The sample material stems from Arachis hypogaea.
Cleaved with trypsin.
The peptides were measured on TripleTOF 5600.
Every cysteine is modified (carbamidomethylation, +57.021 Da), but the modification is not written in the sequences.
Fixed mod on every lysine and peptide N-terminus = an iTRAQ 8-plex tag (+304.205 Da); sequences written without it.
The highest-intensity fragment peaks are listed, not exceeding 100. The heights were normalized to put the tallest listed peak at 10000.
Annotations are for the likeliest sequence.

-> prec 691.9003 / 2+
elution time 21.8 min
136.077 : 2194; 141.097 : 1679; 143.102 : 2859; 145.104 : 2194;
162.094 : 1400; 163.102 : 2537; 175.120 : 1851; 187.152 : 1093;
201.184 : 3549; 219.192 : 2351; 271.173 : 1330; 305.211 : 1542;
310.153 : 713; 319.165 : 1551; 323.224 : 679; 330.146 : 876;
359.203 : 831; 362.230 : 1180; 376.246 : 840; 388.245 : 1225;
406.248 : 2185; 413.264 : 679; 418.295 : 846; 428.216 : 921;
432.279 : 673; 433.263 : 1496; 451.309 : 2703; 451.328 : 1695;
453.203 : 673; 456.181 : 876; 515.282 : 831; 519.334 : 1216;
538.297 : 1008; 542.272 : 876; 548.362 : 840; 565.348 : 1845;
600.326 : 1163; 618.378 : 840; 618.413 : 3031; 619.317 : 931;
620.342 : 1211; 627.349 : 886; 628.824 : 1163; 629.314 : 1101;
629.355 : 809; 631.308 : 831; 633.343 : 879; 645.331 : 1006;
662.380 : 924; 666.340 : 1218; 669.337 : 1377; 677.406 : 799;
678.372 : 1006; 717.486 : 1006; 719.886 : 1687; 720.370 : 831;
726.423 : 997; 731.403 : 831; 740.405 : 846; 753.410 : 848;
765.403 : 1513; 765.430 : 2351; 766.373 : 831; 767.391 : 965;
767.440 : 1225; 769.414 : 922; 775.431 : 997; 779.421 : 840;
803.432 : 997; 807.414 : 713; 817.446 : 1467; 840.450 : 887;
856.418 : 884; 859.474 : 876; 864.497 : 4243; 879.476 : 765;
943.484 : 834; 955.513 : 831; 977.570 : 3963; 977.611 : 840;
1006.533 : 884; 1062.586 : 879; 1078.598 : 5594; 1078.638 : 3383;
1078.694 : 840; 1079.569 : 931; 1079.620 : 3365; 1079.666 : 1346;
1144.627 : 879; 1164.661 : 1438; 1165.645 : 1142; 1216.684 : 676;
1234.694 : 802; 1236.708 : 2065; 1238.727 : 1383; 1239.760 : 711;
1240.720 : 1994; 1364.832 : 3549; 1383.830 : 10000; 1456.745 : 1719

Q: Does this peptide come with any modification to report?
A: No, none.

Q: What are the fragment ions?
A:
  175.120 y1+
  538.297 y4+
  666.340 y5+
  765.430 y6+
  864.497 y7+
  977.570 y8+
  406.248 b1+
  519.334 b2+
  618.413 b3+
  717.486 b4+
  271.173 y2-NH3+
  1078.598 b7-NH3+
  136.077 immonium Y
  305.211 tag ion

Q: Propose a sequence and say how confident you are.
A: TLVVQYSIR, probability 0.99

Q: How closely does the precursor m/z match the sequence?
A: From the calculated m/z, 691.9191, an error of -27.1 ppm follows.

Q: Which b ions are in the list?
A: b1, b2, b3 and b4.

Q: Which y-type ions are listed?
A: y1, y4, y5, y6, y7 and y8.